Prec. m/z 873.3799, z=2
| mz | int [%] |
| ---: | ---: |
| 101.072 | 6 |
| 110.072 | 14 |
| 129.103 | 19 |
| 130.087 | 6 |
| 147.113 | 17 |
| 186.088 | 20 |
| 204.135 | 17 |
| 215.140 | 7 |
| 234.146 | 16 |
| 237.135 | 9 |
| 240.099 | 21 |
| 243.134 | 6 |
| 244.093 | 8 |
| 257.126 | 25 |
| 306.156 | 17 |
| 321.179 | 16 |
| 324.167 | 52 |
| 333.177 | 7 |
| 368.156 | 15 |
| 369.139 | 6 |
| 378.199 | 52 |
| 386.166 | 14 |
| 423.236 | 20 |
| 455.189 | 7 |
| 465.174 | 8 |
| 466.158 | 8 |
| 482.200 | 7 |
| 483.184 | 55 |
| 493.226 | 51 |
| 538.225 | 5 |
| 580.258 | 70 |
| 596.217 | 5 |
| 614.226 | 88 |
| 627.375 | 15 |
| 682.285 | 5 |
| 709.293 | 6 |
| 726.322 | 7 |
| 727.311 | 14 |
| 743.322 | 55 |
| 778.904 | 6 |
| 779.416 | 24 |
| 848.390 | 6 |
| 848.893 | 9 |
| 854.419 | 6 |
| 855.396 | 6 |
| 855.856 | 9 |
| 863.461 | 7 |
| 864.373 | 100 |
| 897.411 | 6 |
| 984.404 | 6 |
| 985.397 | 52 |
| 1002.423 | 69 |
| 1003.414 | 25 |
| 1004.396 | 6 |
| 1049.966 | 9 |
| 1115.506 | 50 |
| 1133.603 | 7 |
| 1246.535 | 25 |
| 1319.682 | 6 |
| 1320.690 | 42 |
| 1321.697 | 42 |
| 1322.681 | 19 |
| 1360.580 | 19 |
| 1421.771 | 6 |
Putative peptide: QGAENMIQMYSN[Deamidated]GSSK [secure]
Modifications: deamidation on N12; Molecular formula: C70H112N20O28S2; Calculated mass: 1744.7396 Da; Bonds covered: 13 of 15; Protein match: Serine/threonine-protein kinase N2 (PKN2, Q16513); Residues: 153-168; Neutral mass: 1744.745 Da; Stretches of unproven order: Q1-G2, Q8-M9
Annotated peaks: 101.072 a1 | 129.103 y1-H2O | 130.087 y1-NH3 | 147.113 y1 | 186.088 b2 | 234.146 y2 | 240.099 b3-NH3 | 244.093 EN internal | 257.126 b3 | 321.179 y3 | 368.156 b4-H2O | 369.139 b4-NH3 | 378.199 y4 | 386.166 b4 | 482.200 b5-H2O | 483.184 b5-NH3 | 493.226 y5 | 580.258 y6 | 614.226 b6-NH3 | 726.322 b7-H2O | 727.311 b7-NH3 | 743.322 y7 | 864.373 prec-H2O 2+ | 984.404 y9-H2O | 985.397 y9-NH3 | 1002.423 y9 | 1115.506 y10 | 1246.535 y11 | 1360.580 y12

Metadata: Sample: Homo sapiens. Digestion of the proteins employed trypsin. The technique used to fragment the peptides was HCD.